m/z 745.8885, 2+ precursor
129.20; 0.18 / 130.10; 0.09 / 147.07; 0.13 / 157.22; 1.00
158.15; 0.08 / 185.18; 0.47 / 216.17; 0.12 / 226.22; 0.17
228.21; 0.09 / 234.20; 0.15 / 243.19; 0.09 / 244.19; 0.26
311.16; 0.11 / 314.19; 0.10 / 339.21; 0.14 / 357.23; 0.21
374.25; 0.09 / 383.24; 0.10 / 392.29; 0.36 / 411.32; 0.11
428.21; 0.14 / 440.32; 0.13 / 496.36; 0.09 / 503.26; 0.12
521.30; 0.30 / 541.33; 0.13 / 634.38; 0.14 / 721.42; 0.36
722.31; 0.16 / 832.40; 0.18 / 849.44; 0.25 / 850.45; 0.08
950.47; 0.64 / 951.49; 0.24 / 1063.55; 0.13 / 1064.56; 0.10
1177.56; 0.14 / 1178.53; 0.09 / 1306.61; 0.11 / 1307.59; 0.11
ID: unidentified

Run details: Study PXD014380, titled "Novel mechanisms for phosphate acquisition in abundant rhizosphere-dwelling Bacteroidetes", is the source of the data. Sample from Flavobacterium sp. 316. Conditions of this sample: strain: DSM2064 (UW101); treatment: phosphate replete; dose: 1.4 mM KH2PO4; medium: Minimal A medium with glucose. The protease used was trypsin. Analysis was carried out on Orbitrap Fusion ETD. Low-resolution MS/MS; allow 0.5 m/z on fragment masses.